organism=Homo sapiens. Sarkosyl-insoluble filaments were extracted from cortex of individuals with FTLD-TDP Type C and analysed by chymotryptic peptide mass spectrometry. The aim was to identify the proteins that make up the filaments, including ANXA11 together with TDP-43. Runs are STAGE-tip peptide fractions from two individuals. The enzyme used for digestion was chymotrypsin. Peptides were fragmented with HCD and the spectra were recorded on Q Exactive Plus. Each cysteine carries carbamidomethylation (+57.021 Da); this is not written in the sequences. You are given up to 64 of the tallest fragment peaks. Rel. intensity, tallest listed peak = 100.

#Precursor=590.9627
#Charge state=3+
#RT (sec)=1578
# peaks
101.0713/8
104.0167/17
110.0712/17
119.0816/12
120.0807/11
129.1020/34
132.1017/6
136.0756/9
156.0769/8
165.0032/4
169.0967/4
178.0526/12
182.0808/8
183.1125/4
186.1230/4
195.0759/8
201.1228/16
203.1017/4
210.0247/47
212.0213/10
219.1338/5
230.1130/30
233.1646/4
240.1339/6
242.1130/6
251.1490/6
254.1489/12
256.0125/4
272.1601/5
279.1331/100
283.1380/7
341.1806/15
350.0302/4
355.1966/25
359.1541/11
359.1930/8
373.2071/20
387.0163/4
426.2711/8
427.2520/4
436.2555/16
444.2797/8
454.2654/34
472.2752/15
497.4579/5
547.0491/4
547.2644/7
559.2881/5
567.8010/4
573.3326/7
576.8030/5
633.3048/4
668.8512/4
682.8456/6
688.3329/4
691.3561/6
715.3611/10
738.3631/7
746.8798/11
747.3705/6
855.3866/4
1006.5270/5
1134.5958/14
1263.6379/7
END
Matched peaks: 101.07 imm(Q) | 136.08 imm(Y) | 182.08 y1 | 230.11 b2 | 279.13 y2 | 283.14 internal-PAN | 341.18 internal-DKP | 359.15 b3 | 633.30 b11²⁺ | 682.85 b12²⁺ | 738.36 b13-NH3²⁺ | 746.88 b13²⁺ | 855.39 b7
Plausible peptides: {"TQEPQRDKPANVQPY": 0.99}
PTMs: none
Calculated mass: 1769.8697 Da
Precursor mass error: -1.9 ppm
Bonds covered: 7 of 14
From protein: Cytoplasmic FMR1-interacting protein 2 (CYFIP2, Q96F07)
Residues: 896-910
Neutral mass: 1769.866 Da